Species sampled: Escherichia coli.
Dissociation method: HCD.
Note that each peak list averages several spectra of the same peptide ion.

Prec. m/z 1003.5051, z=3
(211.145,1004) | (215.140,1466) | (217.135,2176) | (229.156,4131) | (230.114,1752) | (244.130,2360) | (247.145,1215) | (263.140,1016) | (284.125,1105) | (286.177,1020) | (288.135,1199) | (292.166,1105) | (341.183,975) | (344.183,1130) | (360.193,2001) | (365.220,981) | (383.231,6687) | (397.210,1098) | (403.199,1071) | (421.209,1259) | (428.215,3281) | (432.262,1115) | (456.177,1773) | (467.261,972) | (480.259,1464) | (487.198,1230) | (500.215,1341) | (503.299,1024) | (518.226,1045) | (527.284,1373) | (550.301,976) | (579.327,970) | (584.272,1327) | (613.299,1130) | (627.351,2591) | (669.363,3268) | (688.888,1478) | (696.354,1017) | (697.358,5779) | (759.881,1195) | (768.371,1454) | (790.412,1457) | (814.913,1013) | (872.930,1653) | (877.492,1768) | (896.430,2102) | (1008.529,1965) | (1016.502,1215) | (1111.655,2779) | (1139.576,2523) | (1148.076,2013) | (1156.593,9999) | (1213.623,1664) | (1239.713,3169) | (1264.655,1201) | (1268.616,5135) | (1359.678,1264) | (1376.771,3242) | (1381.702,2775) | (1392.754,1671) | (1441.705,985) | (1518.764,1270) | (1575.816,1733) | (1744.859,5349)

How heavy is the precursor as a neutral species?
By the relation M = (m/z − 1.00728) × 3, M is 3007.493 Da.

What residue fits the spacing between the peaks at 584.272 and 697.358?
Gap of 113.086 observed, consistent with residue mass 113.084 for leucine or isoleucine (L/I).

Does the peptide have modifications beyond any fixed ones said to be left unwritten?
Negative.

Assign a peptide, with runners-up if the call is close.
* KYEYIPALNATPEHIEMMANLVAAYR | 0.99

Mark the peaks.
b4-NH3 2+ at 284.125, b2 at 292.166, b3-H2O at 403.199, b3 at 421.209, internal-YEY at 456.177, internal-PALNA at 467.261, y4 at 480.259, y5 at 579.327, b4 at 584.272, a5 at 669.363, b5 at 697.358, y13 2+ at 759.881, y15 2+ at 872.930, y8 at 877.492, y9 at 1008.529, y10 at 1139.576, y21-NH3 2+ at 1148.076, y21 2+ at 1156.593, b11 at 1264.655, y11 at 1268.616, y12 at 1381.702, y13 at 1518.764, y15 at 1744.859